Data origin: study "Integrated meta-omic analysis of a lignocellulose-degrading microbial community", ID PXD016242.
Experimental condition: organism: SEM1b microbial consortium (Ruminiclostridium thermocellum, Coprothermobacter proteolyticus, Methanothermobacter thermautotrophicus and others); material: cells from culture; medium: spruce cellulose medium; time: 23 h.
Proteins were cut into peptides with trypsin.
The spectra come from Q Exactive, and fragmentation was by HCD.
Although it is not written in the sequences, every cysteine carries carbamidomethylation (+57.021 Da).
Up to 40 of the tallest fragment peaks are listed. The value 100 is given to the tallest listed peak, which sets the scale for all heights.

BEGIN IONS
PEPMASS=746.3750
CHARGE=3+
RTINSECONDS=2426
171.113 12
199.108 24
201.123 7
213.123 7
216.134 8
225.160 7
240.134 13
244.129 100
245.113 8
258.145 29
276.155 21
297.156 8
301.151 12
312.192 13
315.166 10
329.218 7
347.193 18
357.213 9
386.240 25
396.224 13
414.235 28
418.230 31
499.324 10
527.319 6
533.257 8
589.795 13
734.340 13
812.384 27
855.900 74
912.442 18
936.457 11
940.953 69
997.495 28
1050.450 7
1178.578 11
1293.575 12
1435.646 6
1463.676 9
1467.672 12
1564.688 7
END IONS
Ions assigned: 171.11 internal-LG, 201.12 internal-IS, 216.13 a3, 244.13 b3, 258.15 y2-H2O, 276.16 y2, 315.17 internal-GISG, 329.22 a4, 347.19 y3, 357.21 b4, 386.24 a5, 396.22 b5-H2O, 414.24 b5, 418.23 y4, 499.32 a6, 527.32 b6, 533.26 y5, 589.80 y10^2+, 734.34 y13^2+, 812.38 y15^2+, 855.90 y16^2+, 912.44 y17^2+, 940.95 y18^2+, 997.50 y19^2+, 1178.58 y10, 1467.67 y13
Candidates:
- SGVLGISGVSSDFRDVQDAAEK | 99%
Molecular formula: C94H153N27O36; Bonds covered: 11 of 21; Protein: Acetate kinase (ackA, O52594); Protein positions: 272-293; Protein's organism: Acetivibrio thermocellus; Precursor neutral mass: 2236.103 Da